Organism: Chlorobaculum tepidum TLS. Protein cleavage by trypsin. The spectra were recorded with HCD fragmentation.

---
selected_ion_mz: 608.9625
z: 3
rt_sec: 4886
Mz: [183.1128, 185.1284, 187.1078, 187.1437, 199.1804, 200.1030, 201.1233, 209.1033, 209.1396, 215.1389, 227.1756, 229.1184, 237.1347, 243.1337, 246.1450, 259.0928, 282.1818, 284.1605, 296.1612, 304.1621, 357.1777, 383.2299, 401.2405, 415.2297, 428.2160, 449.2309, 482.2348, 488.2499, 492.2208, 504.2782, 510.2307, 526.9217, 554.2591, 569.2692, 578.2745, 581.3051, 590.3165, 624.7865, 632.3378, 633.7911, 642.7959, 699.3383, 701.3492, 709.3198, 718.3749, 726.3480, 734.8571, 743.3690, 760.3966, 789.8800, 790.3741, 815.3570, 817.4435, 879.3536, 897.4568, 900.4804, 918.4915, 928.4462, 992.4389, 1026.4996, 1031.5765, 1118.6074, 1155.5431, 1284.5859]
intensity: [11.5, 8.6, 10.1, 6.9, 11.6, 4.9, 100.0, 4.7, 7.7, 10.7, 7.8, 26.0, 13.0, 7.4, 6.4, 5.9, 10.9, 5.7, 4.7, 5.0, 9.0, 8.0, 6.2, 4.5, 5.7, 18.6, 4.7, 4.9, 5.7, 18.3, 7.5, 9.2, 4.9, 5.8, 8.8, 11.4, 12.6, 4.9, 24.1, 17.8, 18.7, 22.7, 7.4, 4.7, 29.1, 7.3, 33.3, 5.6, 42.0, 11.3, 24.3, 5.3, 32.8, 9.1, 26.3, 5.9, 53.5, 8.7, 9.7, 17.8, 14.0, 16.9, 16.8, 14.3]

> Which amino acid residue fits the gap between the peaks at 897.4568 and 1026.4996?
Here the gap is 129.0428, a match for glutamate (E) with its residue mass of 129.0426.

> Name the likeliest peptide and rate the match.
DLQALEEEHQQSIER
ID confidence: very high

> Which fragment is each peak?
m/z 304.1621: y2
m/z 504.2782: y4
m/z 632.3378: y5
m/z 760.3966: y6
m/z 897.4568: y7
m/z 449.2309: y7²⁺
m/z 1026.4996: y8
m/z 1155.5431: y9
m/z 578.2745: y9²⁺
m/z 1284.5859: y10
m/z 642.7959: y10²⁺
m/z 699.3383: y11²⁺
m/z 734.8571: y12²⁺
m/z 229.1184: b2
m/z 357.1777: b3
m/z 428.2160: b4
m/z 743.3690: y6-NH3
m/z 569.2692: y9-H2O²⁺
m/z 633.7911: y10-H2O²⁺
m/z 726.3480: y12-NH3²⁺
m/z 789.8800: y13-H2O²⁺
m/z 790.3741: y13-NH3²⁺
m/z 201.1233: a2
m/z 185.1284: internal AL
m/z 200.1030: internal QA
m/z 215.1389: internal LE-CO
m/z 243.1337: internal LE
m/z 259.0928: internal EE
Apparently also in the isolation window: VSLTVQDNTIK/2 at m/z 609.34, with b2 187.1078, b4 401.2405, y5 590.3165, y6 718.3749, y7 817.4435, y8 918.4915, y9 1031.5765, y10 1118.6074